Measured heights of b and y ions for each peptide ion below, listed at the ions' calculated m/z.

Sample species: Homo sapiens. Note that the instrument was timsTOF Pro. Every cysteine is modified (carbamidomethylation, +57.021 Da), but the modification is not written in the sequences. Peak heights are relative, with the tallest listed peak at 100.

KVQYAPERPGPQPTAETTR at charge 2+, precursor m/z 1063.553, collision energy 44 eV
377.2143 87 y3
590.3297 41 b5
775.3945 100 y7
1126.6003 61 b10
1310.6812 51 y12

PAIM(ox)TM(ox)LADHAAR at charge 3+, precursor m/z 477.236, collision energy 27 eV
227.6297 24 y4^2+
282.1812 4 b3
285.1432 37 y5^2+
317.1932 54 y3
320.6617 34 y6^2+
377.2037 13 y7^2+
429.2166 43 b4
450.7214 37 y8^2+
454.2521 83 y4
501.2453 46 y9^2+
530.2643 50 b5
557.2570 27 b10^2+
569.2791 100 y5
574.7630 73 y10^2+
631.3050 40 y11^2+
640.3162 79 y6
666.8235 39 y12^2+
677.2997 47 b6
753.4002 31 y7
790.3838 16 b7
861.4209 21 b8
900.4356 16 y8
1001.4833 9 y9
1148.5187 30 y10

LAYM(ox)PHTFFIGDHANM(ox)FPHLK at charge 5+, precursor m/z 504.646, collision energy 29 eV
397.2558 38 y3
489.2311 16 b8^2+
494.3085 100 y4
495.2272 23 b4
555.7793 44 y9^2+
613.2928 30 y10^2+
641.3770 18 y5
641.8035 69 y11^2+
698.3455 26 y12^2+
729.3389 9 b6
771.8798 29 y13^2+
845.4139 26 y14^2+
895.9378 54 y15^2+
902.4553 26 y7
964.4672 91 y16^2+
973.4924 9 y8

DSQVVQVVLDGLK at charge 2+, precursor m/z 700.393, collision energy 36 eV
203.0663 38 b2
260.1969 16 y2
317.2183 34 y3
331.1248 68 b3
430.1932 39 b4
432.2453 45 y4
529.2617 33 b5
545.3293 100 y5
644.3978 64 y6
657.3203 15 b6
743.4662 56 y7
756.3887 16 b7
855.4570 41 b8
871.5247 39 y8
970.5931 54 y9
1069.6616 18 y10

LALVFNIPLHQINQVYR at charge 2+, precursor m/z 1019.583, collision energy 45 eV
298.2125 66 b3
338.1823 24 y2
397.2809 60 b4
437.2507 14 y3
544.3494 32 b5
565.3093 25 y4
658.3923 41 b6
679.3522 35 y5
771.4763 100 b7
792.4363 40 y6
920.4948 56 y7
1057.5537 37 y8
1118.6721 5 b10
1170.6378 22 y9
1267.6906 36 y10
1380.7747 10 y11
1473.8577 22 b13
1641.8860 12 y13

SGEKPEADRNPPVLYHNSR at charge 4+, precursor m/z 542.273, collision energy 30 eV
257.1300 69 y4^2+
376.1939 29 y3
395.2037 75 y6^2+
499.2511 69 b5
513.2528 53 y4
541.7907 42 y9^2+
542.7545 65 b10^2+
639.8073 62 b12^2+
676.3162 76 y5
689.3415 100 b13^2+
789.4002 45 y6
834.4161 18 y14^2+
882.9424 50 y15^2+
985.5214 19 y8
1082.5741 29 y9

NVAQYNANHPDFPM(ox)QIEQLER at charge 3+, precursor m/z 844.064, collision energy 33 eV
214.1186 47 b2
413.2143 51 b4
576.2776 60 b5
580.2924 93 y9^2+
653.8267 30 y10^2+
674.3468 53 y5
787.4308 26 y6
1012.4595 90 b9
1059.4891 95 y17^2+
1123.5184 99 y18^2+
1159.0370 100 y19^2+
1159.5776 78 y9
1178.5367 78 b20^2+

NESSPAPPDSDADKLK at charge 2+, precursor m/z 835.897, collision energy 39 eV
244.0928 86 b2
331.1248 40 b3
388.2918 51 y3
418.1569 75 b4
503.3188 86 y4
515.2096 83 b5
574.3559 45 y5
586.2467 100 b6
683.2995 53 b7
689.3828 23 y6
776.4149 44 y7
895.3792 60 b9
982.4113 45 b10
988.4946 29 y9
1085.5474 64 y10
1156.5845 32 y11
1253.6372 35 y12
1283.5022 46 b13

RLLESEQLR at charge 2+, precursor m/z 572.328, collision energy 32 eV
270.1924 100 b2
416.2616 74 y3
512.3191 39 b4
545.3042 34 y4
599.3511 67 b5
632.3362 58 y5
728.3937 96 b6
856.4523 42 b7
874.4629 40 y7
987.5469 39 y8

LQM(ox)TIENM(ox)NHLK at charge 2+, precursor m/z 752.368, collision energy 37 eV
242.1499 25 b2
389.1853 80 b3
397.2558 52 y3
490.2330 48 b4
511.2987 100 y4
603.3171 11 b5
658.3341 53 y5
772.3770 24 y6
901.4196 62 y7
1014.5037 23 y8
1107.4810 12 b9
1115.5514 38 y9
1262.5868 27 y10

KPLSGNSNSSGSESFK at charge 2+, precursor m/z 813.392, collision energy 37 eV
226.1550 58 b2
294.1812 51 y2
339.2391 40 b3
381.2133 54 y3
483.2926 23 b5
510.2558 100 y4
597.2878 29 y5
654.3093 30 y6
684.3675 24 b7
741.3414 32 y7
798.4105 31 b8
828.3734 44 y8
885.4424 59 b9
942.4163 34 y9
972.4745 29 b10
1029.4484 36 y10
1143.4912 7 y11
1287.5448 42 y13
1400.6288 13 y14
1497.6816 17 y15

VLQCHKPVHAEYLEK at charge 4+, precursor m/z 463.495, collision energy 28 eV
276.1554 18 y2
341.1763 32 y5^2+
383.7051 24 b6^2+
389.2395 22 y3
445.2243 100 y7^2+
543.2849 45 y9^2+
552.3028 22 y4
585.8137 12 b10^2+
607.3324 40 y10^2+
650.3350 45 b11^2+
675.8619 4 y11^2+
681.3454 41 y5
752.3825 60 y6
755.8772 44 y12^2+
766.4028 20 b6
863.4556 18 b7
889.4414 62 y7
988.5098 4 y8
1085.5626 20 y9
1213.6576 10 y10

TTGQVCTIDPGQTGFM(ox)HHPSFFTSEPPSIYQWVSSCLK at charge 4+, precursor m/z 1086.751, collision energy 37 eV
388.1827 57 b4
420.2275 51 y3
440.2233 38 y7^2+
487.2511 45 b5
504.2526 51 y8^2+
507.2596 45 y4
585.7842 66 y9^2+
594.2916 100 y5
642.3263 52 y10^2+
693.3600 38 y6
734.3687 40 y12^2+
782.8951 91 y13^2+
847.4163 41 y14^2+
861.4135 22 b8
879.4393 36 y7
976.4404 51 b9
992.9357 33 b18^2+
1007.4979 53 y8
1088.5247 23 y18^2+
1130.5146 38 b11
1170.5612 29 y9
1258.5732 23 b12
1282.5703 44 b23^2+
1326.0863 16 b24^2+
1359.6208 38 b13
1370.6772 16 y11
1390.6075 58 b25^2+
1391.1437 23 y23^2+
1439.1340 17 b26^2+
1531.1764 49 b28^2+
1564.7828 14 y13
1669.2501 44 b30^2+